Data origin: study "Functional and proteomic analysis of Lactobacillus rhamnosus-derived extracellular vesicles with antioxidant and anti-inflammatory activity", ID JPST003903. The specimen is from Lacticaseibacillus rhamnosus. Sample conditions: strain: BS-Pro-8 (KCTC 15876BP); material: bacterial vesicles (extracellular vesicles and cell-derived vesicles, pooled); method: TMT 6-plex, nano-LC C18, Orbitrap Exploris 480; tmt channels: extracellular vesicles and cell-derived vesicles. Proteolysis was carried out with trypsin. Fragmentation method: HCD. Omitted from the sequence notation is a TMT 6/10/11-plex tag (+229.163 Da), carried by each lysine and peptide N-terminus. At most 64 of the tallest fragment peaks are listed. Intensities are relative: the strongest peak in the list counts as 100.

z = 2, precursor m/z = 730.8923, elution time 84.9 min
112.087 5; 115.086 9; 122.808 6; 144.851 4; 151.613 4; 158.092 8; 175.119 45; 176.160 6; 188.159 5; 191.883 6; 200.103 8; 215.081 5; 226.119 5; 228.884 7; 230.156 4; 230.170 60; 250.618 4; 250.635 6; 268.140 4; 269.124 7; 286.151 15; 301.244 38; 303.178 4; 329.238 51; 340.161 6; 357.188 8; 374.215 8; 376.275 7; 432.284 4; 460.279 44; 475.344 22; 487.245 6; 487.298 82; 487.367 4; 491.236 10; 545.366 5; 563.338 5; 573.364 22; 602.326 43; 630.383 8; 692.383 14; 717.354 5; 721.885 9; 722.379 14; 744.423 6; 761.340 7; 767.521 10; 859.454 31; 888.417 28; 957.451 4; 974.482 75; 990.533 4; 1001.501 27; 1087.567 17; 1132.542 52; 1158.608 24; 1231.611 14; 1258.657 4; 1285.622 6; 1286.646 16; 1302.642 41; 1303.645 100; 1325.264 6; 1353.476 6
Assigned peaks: y1 +R at 175.119; y2 +Q at 303.178; y3 +A at 374.215; y4 +L at 487.298; y5 +D at 602.326; y6 +D at 717.354; y8 +GN at 888.417; y9 +L at 1001.501; y10 +M at 1132.542; b1 +V at 329.238; b2 +M at 460.279; b3 +L at 573.364; b4 +G at 630.383; b5 +N at 744.423; b6 +D at 859.454; b7 +D at 974.482; b8 +L at 1087.567; b9 +A at 1158.608; y1-17 at 158.092; y2-17 at 286.151; y3-17 at 357.188; b7-17 at 957.451; a1 at 301.244; a2 at 432.284; a3 at 545.366; prec-18^2 at 721.885; prec-17^2 at 722.379; internal AQ at 200.103; immonium R-17 at 112.087; tag ion at 230.170
Call: VMLGNDDLAQR (prob. 99%)
Chemical formula: C58[13C]4H106N17[15N]O20S | Intensity explained: 67% | Species: Lacticaseibacillus rhamnosus